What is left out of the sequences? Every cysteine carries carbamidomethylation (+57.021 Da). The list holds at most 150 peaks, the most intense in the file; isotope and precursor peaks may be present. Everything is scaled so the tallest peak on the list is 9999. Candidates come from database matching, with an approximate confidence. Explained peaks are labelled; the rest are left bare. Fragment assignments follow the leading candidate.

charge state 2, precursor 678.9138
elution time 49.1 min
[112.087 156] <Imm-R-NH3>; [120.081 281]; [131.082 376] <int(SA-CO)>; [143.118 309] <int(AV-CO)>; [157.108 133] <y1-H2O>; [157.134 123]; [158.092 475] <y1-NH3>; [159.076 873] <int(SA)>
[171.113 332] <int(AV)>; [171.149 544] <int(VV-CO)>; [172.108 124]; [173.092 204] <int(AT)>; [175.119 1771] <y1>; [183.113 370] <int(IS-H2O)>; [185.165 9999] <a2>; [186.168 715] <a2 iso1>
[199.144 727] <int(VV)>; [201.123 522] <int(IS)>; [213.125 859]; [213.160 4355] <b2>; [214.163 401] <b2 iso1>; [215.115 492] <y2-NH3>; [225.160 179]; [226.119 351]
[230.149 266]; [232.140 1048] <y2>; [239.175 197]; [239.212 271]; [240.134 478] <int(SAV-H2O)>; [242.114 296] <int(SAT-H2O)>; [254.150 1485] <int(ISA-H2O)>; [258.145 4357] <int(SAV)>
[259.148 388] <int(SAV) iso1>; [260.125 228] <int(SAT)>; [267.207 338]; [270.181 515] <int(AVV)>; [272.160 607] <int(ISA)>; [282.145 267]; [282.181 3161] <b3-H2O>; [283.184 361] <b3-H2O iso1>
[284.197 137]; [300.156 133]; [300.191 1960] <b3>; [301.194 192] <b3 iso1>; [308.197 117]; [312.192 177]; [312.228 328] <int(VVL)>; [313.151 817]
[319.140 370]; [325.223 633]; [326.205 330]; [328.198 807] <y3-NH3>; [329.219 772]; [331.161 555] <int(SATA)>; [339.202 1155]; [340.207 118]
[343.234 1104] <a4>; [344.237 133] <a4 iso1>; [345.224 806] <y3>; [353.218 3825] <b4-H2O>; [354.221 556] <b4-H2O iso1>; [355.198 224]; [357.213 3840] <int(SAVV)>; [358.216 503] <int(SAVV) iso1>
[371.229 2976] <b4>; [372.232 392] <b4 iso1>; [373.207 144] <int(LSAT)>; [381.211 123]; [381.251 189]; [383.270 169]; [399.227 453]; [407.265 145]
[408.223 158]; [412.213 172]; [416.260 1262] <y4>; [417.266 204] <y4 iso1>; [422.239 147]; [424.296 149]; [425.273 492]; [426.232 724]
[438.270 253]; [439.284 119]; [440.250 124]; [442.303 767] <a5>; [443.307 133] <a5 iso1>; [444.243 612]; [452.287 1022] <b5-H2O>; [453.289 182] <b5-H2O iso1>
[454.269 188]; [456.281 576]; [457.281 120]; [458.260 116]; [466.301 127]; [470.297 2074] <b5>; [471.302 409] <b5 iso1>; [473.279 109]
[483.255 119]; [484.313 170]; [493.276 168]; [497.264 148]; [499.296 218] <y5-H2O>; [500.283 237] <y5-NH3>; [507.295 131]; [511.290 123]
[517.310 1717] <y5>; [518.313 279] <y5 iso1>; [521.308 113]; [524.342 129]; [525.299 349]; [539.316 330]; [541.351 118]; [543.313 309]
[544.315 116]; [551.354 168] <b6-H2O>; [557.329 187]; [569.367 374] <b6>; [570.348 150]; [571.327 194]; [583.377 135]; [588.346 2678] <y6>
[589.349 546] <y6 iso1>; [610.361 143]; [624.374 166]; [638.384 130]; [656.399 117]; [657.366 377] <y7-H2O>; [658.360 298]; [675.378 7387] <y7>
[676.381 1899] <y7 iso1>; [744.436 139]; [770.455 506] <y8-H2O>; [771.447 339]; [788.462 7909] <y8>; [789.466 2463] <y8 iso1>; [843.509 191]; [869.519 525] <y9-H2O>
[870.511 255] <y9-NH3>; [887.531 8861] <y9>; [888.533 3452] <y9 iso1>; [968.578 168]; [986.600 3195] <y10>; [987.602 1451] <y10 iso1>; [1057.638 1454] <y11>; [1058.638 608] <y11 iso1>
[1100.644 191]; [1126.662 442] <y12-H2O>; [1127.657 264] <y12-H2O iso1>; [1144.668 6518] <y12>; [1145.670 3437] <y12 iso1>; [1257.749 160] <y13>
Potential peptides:
- VISAVVLSATALGR, probability 0.99
PTMs: none
Theoretical neutral mass: 1355.8136 Da
Error: -0.4 ppm
Share of listed intensity explained: 86%
Precursor neutral mass: 1355.813 Da
Residues whose order the peaks leave open: none

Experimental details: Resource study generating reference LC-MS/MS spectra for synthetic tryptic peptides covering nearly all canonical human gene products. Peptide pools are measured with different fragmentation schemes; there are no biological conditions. Sample conditions: run type: standard. Method used for fragmentation: HCD. Origin: chemical peptide synthesis.